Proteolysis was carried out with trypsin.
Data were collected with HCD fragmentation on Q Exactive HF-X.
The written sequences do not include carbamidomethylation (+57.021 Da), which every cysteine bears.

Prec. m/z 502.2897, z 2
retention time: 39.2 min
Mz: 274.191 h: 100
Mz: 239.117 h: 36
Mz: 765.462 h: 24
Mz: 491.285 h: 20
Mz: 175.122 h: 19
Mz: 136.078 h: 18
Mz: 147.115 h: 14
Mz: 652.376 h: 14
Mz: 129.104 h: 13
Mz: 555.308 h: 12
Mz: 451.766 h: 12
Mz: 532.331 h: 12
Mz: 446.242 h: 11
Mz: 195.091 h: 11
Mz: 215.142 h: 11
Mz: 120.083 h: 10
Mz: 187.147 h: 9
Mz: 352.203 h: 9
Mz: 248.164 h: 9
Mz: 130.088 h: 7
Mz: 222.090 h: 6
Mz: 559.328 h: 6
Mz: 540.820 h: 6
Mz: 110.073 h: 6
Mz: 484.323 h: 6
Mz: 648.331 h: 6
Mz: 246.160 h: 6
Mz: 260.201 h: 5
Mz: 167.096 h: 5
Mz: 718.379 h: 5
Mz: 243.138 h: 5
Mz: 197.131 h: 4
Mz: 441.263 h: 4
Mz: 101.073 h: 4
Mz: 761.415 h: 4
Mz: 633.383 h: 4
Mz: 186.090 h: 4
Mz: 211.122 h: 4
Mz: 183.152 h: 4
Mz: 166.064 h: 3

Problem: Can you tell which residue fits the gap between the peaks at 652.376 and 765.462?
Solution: A gap of 113.086 fits leucine or isoleucine (L/I), residue mass 113.084.

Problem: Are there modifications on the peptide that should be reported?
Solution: No, nothing to report.

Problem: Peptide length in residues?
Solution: Peptide length = 9 residues.

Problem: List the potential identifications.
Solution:
* THLGSFLTK (prob. 99%)

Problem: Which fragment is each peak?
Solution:
y1 +K: 147.12
y2 +T: 248.16
y6: 652.38
y7 +L: 765.46
y8(2+) +H: 451.77
b2 +TH: 239.12
b3 +L: 352.20
y1-H2O: 129.10
y1-NH3: 130.09
a2: 211.12
imm H: 110.07
imm F: 120.08

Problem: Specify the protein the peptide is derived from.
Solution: Uncharacterized protein (CNY62_09890, A0A291KI06, Brochothrix thermosphacta), residues 283 to 291.

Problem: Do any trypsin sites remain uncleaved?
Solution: No, none.

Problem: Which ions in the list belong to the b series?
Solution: b2 and b3.

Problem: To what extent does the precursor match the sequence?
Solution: Theoretical m/z = 502.2822, thus error = +14.9 ppm.